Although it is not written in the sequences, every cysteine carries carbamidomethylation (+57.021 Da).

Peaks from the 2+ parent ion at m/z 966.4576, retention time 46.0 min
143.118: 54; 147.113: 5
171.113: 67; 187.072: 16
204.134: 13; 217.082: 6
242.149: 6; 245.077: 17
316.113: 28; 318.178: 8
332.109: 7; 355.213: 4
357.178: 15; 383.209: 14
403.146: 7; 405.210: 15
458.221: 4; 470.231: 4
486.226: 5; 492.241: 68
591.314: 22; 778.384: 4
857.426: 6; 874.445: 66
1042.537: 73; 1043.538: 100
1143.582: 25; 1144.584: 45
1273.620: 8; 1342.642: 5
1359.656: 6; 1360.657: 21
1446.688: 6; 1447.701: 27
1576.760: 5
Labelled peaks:
ion	m/z
y1 +K	147.113
y2 +G	204.134
y3 +N	318.178
y4 +S	405.210
y5 +S	492.241
y6 +V	591.314
y8 +PW	874.445
y10 +PA	1042.537
y11 +T	1143.582
y13 +SE	1359.656
y14 +S	1446.688
b2 +AV	171.113
b3 +A	242.149
b4 +D	357.178
b5 +E	486.226
y8-NH3	857.426
y13-NH3	1342.642
a2	143.118
AD internal	187.072
ES internal	217.082
DE internal	245.077
ADE internal	316.113
DES internal	332.109
PWV internal	383.209
ADES internal	403.146
Call: AVADESSETPAPWVSSNGK
Chance of being right: 99%
Formula: C82H126N22O32
Monoisotopic mass: 1930.8908 Da
Error: +5.1 ppm
Matched intensity: 71%
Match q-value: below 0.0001
Neutral mass: 1930.901 Da
Order taken from the database: A1-V2, S7-E8, P10-A11, P12-W13

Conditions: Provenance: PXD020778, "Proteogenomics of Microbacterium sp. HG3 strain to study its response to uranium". The sample derives from Microbacterium sp. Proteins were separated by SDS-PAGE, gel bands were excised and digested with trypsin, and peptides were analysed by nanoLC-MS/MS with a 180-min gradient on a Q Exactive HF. Experimental condition: strain: HG3. The sample was digested using trypsin. The mass spectrometer used for acquisition was Q Exactive HF.